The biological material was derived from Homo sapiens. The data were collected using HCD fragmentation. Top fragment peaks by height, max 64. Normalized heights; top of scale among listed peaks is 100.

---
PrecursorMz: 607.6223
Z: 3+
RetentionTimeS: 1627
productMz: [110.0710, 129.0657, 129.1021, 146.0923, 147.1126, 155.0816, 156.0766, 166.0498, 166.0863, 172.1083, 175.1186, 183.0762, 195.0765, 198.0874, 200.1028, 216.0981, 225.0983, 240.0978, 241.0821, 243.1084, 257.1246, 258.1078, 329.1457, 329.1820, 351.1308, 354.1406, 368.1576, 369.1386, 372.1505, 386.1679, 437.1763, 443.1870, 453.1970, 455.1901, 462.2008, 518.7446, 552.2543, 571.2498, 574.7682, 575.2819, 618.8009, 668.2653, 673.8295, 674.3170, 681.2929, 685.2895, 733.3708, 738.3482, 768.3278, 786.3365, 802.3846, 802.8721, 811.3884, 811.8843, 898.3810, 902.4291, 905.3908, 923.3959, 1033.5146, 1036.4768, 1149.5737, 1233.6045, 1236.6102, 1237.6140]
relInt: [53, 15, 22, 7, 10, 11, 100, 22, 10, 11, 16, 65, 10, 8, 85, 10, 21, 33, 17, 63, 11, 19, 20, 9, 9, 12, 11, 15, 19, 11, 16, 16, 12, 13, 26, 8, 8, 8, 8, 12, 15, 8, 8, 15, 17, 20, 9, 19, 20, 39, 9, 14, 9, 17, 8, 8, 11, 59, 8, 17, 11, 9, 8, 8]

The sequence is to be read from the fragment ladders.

The precursor sits at m/z 607.6223 with charge 3+, so the neutral mass is 1819.845 Da.

y series | from C-terminus | start H2O + H+ (19.018):
y1 156.0766: +137.0588 = H
y2 243.1084: +87.0318 = S
y3 372.1505: +129.0421 = E
y4 443.1870: +71.0365 = A
y5 571.2498: +128.0628 = Q
y6 685.2895: +114.0397 = N
y7 786.3365: +101.0470 = T
y8 923.3959: +137.0594 = H
y9 1036.4768: +113.0809 = L/I
y10 1149.5737: +113.0969 = L/I
Step from the last y ion to MH+: 671.28 = residues left unassigned

The b series goes from the N-terminus, and its starting value is a proton (1.007):
b2 200.1028: +199.0955 = possibly A + Q (order not shown)
b3 329.1457: +129.0429 = E

b 329.1457 plus y 1149.5737 differs from the neutral mass plus two protons by 343.14 = residues left unassigned

Sequence with mass gaps: [199.0955 Da]E[343.14 Da]LLHTNQAESH. Leu and Ile weigh the same, so both are written L.

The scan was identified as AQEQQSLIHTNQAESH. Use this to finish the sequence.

199.0955 Da is AQ, whose residues add up to 199.096.
343.14 Da is QQS, whose residues add up to 343.149.
Total: 1819.845 Da calculated, 1819.845 Da from the precursor.

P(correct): 0.99
Ion assignments: [(156.0766, "y1"), (243.1084, "y2"), (372.1505, "y3"), (443.1870, "y4"), (571.2498, "y5"), (685.2895, "y6"), (786.3365, "y7"), (923.3959, "y8"), (462.2008, "y8 2+"), (1036.4768, "y9"), (518.7446, "y9 2+"), (1149.5737, "y10"), (575.2819, "y10 2+"), (618.8009, "y11 2+"), (811.3884, "y14 2+"), (200.1028, "b2"), (329.1457, "b3"), (225.0983, "y2-H2O"), (354.1406, "y3-H2O"), (668.2653, "y6-NH3"), (768.3278, "y7-H2O"), (905.3908, "y8-H2O"), (453.1970, "y8-H2O 2+"), (673.8295, "y12-H2O 2+"), (674.3170, "y12-NH3 2+"), (738.3482, "y13-NH3 2+"), (802.8721, "y14-NH3 2+"), (183.0762, "b2-NH3"), (172.1083, "a2"), (198.0874, "int QS-H2O"), (216.0981, "int QS"), (240.0978, "int QE-H2O"), (257.1246, "int QQ"), (258.1078, "int QE"), (329.1820, "int QSL"), (368.1576, "int QEQ-H2O"), (386.1679, "int QEQ"), (110.0710, "H immonium"), (811.8843, "y14 2+ 13C")]